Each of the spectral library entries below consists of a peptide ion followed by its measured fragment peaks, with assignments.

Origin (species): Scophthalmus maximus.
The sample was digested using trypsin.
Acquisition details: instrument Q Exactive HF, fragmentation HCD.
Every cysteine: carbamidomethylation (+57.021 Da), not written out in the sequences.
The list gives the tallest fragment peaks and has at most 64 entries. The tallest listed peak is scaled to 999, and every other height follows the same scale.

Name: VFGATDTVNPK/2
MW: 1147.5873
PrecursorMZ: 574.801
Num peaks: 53
110.0710 16
120.0807 539 F immonium
129.1020 38 y1-H2O
136.0757 13
147.1129 21 y1
177.1024 13 internal FG-CO
199.1800 11
201.1224 10 internal TV
205.0974 79 internal FG
219.1211 14
219.1492 695 a2
225.9720 12
226.1552 16 y2-H2O
230.1148 11 internal GAT
244.1652 107 y2
247.1442 213 b2
276.1321 35 internal FGA
304.1654 161 b3
341.1825 35 y3-NH3
345.1405 10 internal GATD
347.2087 24 a4
358.2079 103 y3
359.1668 13
359.2162 12
375.2020 16 b4
377.1810 14 internal FGAT
387.7040 15 y7^2+
414.2198 17 y8-H2O^2+
442.7269 31 y9-H2O^2+
457.2754 29 y4
516.2612 36 y10-H2O^2+
525.2709 50 y10^2+
525.7653 16
527.2458 25
530.2563 11
531.2393 17
545.2573 28
558.3253 84 y5
565.7897 14
641.2930 24
659.3032 29
673.3523 115 y6
674.3469 29
756.3858 13 y7-H2O
774.3988 285 y7
823.3935 22
827.4140 12
845.4372 117 y8
884.4430 61 y9-H2O
902.4575 999 y9
903.2309 14
1031.5100 12 y10-H2O
1049.5264 150 y10
P(correct): 0.99

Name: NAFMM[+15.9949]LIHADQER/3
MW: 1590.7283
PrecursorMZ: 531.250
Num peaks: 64
110.0714 127 H immonium
120.0810 410 F immonium
129.1023 192
130.0855 66
136.0761 140
141.0665 92
143.1176 97
147.1131 210
158.0922 380 a2
169.1336 140
173.1288 137
175.1190 132 y1
183.1137 73
185.0923 112
185.1653 76
186.0878 157 b2
187.1458 64
197.1285 65
200.1396 184
201.1238 275
213.0874 289
213.1596 67
225.9579 71
225.9823 78
228.1346 104
229.1186 247
274.1181 63
312.1572 114
376.1487 95
378.1742 107 y6^2+
434.7156 67 y7^2+
480.7689 111
481.2628 999
482.2549 64 y8-H2O^2+
525.2609 68
539.2466 67
564.7794 130 y9^2+
585.3704 271
586.3751 366
598.2992 177 y10-CH4SO^2+
618.2877 108 y5
630.2983 166 y10^2+
672.3329 108
685.0210 63
696.8638 119
703.8375 168 y11^2+
704.3292 83
719.4262 143
721.3922 66
748.4305 142
749.4431 351
755.3499 295 y6
760.3736 68
832.5112 377
850.4448 86
859.4526 85
860.4386 73
863.4583 198
864.4642 338
868.4361 96 y7
947.4786 161
948.5024 79
961.5226 250
981.5074 64 y8
P(correct): 0.95

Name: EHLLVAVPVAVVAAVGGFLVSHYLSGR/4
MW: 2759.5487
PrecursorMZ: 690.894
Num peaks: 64
120.0806 167 F immonium
129.1020 145
136.0759 76 Y immonium
143.1176 91
147.1127 302
159.0916 340
169.1333 190
171.1125 104
183.1491 246
197.1284 175
211.1440 584
229.1548 356
242.1503 82 internal VAA
246.1811 262
268.1655 184 internal AVP
282.2162 132
310.2121 943
315.1447 110
374.2417 194
395.3020 89
423.2964 492
430.2557 192 b8^2+
479.7910 96 b9^2+
480.3174 323
504.3036 166
515.3087 220 b10^2+
560.3189 157
564.8420 183 b11^2+
593.4086 150
595.3291 81 y5
614.3806 103 b12^2+
618.3369 89 y11^2+
634.3741 583
646.8402 313 y12^2+
647.8349 99
654.3814 80
663.3849 241 b6
673.4039 357
681.9156 110
682.4067 168
682.8992 144
696.3742 232 y13^2+
708.4297 655
731.8940 298 y14^2+
762.4521 473 b7
767.4122 385 y15^2+
788.4301 284
816.9490 252 y16^2+
819.4096 193 y7
821.5163 547
866.4893 77 y17^2+
901.5143 188
901.9990 93 y18^2+
902.5103 204
918.4712 141 y8
958.5377 999
1007.5866 142
1029.6100 146 b10
1031.5564 93 y9
1071.6187 660
1135.6476 125
1170.6831 285
1235.6770 94
1292.6823 143 y12
P(correct): 0.98

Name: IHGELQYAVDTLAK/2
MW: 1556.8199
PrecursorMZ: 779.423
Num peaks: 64
110.0714 202 H immonium
129.1022 158 y1-H2O
136.0755 115 Y immonium
145.0610 107
147.1129 175 y1
166.0612 399
175.1192 159
185.0919 179
187.1434 175
190.0820 285
215.1386 142
218.1502 182 y2
223.1555 174 a2
234.1234 307
244.0935 116
251.1503 777 b2
301.1140 144
308.1720 92 b3
330.1444 127
345.2279 113
348.1556 232
419.2348 114
432.2850 157 y4
437.2143 165 b4
447.2249 138
474.2679 124
547.3069 109 y5
550.3007 110 b5
577.2551 91
646.3834 96 y6
665.3264 170
671.8174 399
678.3075 199
717.4177 121 y7
721.4114 90
722.8749 873 y13^2+
761.3293 127
761.9084 197
762.3959 153
770.3920 108
770.9077 110 precursor-NH3^2+
825.3732 358
836.4317 95
841.4185 98 b7
880.4802 169 y8
896.4101 617
912.4604 108 b8
965.4783 111
966.4644 91
995.4786 341
1008.5343 155 y9
1113.5132 134
1121.6290 144 y10
1126.5490 90 b10
1158.5475 188
1159.5331 117
1192.5643 232
1199.5479 98
1245.5706 142
1250.6554 109 y11
1255.5717 90
1256.5630 344
1307.6833 999 y12
1342.6309 359
P(correct): 0.90

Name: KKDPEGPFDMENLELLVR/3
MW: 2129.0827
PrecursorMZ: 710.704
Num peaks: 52
110.0713 218
120.0809 294 F immonium
125.9765 103
129.1021 369 b2^2+
136.0763 275
147.1133 154
155.0823 121 internal GP
173.1281 105
175.1199 421 y1
183.1120 107
219.1124 143
225.9597 148
226.1207 106
294.1825 141
360.1544 128 internal PFD
372.2260 185 b3
376.7030 132 b7^2+
387.2735 223 y3
500.3554 562 y4
507.7495 367 b9^2+
535.2661 180
629.3958 999 y5
630.4067 298
637.7889 270 b11^2+
643.2746 189 internal PEGPFD
648.8511 107
681.3306 107 y11-NH3^2+
686.3020 159 b12-NH3^2+
694.8110 203 b12^2+
701.8441 145
705.0290 258 precursor-NH3^3+
742.4834 454 y6
751.3486 188 b13^2+
751.8634 161
816.3888 155
856.5276 657 y7
864.4100 139
865.4432 114
873.4277 244
880.4239 139
929.9503 160
965.4530 201
968.5273 184 y8-NH3
969.5511 176
985.5613 464 y8
996.5223 132
1014.4890 368 b9
1116.6144 270 y9
1117.6011 151
1232.6539 150
1233.6407 146
1274.5895 172 b11
P(correct): 0.99

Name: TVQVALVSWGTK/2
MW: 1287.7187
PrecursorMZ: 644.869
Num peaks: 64
110.0714 259
120.0808 357
129.1018 204 y1-H2O
136.0756 242
143.1177 76
147.1127 152 y1
159.0924 71 W immonium
169.1343 67
173.1285 999 a2
175.1192 188
183.1129 77 b2-H2O
185.1646 131 internal LV-CO
199.1807 95
200.1393 213 internal VQ-CO
201.1234 398 b2
209.1034 84
213.1606 122 internal LV
219.1501 111
228.1346 217 internal VQ
242.1501 115
262.1517 76
272.1250 111
299.1724 99 internal QVA
305.1813 96 y3
329.1834 473 b3
341.2182 93
425.2609 79
428.2516 92 b4
491.2619 125 y4
530.2681 82
535.8033 579 y10-H2O^2+
578.2930 456 y5
580.3368 135
593.3181 207
612.3336 220
635.3336 97
677.3642 427 y6
678.3558 134
705.3523 122
756.3831 180
757.3730 85
765.3748 68
783.3680 185
784.3831 81
790.4494 388 y7
809.4102 132
818.4049 110
825.3740 77
836.3954 182
861.4829 934 y8
869.4679 98
882.4406 226
894.4500 70
941.5548 119
942.5428 129 y9-H2O
949.4852 182
960.5521 517 y9
995.5186 108
1043.5038 141
1060.5391 92
1061.5166 76
1071.5922 216 y10-NH3
1077.5352 118
1088.6107 476 y10
P(correct): 0.99